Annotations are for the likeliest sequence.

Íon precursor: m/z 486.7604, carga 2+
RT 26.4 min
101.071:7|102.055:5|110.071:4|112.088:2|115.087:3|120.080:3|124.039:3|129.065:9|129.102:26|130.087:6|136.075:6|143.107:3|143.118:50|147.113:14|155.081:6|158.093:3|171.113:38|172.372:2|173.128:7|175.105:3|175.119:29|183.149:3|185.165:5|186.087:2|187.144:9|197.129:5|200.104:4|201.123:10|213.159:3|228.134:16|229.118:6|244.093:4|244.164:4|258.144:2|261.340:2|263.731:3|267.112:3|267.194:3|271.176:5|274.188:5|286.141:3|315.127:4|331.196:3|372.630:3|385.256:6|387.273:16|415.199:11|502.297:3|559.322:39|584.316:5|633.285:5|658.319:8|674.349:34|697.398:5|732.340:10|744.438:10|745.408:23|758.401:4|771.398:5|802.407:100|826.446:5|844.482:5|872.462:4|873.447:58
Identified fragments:
175.12  y_1 +R
274.19  y_2 +V
387.27  y_3 +L
502.30  y_4 +D
559.32  y_5 +G
674.35  y_6 +D
802.41  y_8 +GA
873.45  y_9 +A
171.11  b_2 +VA
228.13  b_3 +G
158.09  y_1-NH3
143.12  a_2
101.07  int AG-CO
129.07  int AG
185.17  int LV-CO
200.10  int AGA
201.12  int DL-CO
213.16  int LV
229.12  int DL
244.09  int GAD
286.14  int GDL
112.09  immonium R-NH3
Peptide: VAGADGDLVR, 99%
PTMs: none
Formula: C40H69N13O15
Theoretical neutral mass: 971.5036 Da
Precursor error: +2.7 ppm
Share of listed intensity explained: 64%
Backbone bonds with an ion: 9 of 9
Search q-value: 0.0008
Measured neutral mass: 971.506 Da
Residues whose order the peaks leave open: none

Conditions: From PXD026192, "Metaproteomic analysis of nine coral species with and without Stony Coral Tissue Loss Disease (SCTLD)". Experimental condition: organism: Pseudodiploria strigosa; material: coral nubbin (tissue with skeleton). Digestion of the proteins employed trypsin. Run on Orbitrap Fusion Lumos.